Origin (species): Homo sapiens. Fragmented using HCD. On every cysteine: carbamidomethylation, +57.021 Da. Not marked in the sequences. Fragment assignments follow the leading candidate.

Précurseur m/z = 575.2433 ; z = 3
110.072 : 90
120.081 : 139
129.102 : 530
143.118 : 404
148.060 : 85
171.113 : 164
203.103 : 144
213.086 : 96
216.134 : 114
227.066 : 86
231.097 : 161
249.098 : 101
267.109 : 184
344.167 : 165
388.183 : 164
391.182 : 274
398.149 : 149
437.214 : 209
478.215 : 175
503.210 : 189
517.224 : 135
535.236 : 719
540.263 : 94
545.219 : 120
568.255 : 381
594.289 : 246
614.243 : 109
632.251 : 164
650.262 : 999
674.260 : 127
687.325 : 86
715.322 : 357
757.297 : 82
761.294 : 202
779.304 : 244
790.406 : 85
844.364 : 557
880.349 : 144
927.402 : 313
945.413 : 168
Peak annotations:
mz,ion
148.06,y1
391.18,y3
478.22,y4
535.24,y5
650.26,y6
779.30,y7
880.35,y8
171.11,b2
437.21,b4
568.26,b5
715.32,b6
844.36,b7
945.41,b8
231.10,y4-NH3++
517.22,y5-H2O
632.25,y6-H2O
761.29,y7-H2O
927.40,b8-H2O
143.12,a2
540.26,a5
687.33,a6
216.13,internal-SK
249.10,internal-EH-H2O
267.11,internal-EH
388.18,internal-DGSK
398.15,internal-EHM
545.22,internal-EHMF
110.07,imm H
120.08,imm F
Top hit: AVEHMFETEDGSKDE
Confidence in the match: 0.99
Precursor mass error: +2.2 ppm
Bonds covered: 11 of 14
From protein: Spindlin-1 (SPIN1, Q9Y657)
Taxon: Homo sapiens
Order not fixed by the main ion series: A1-V2, E3-H4, K13-D14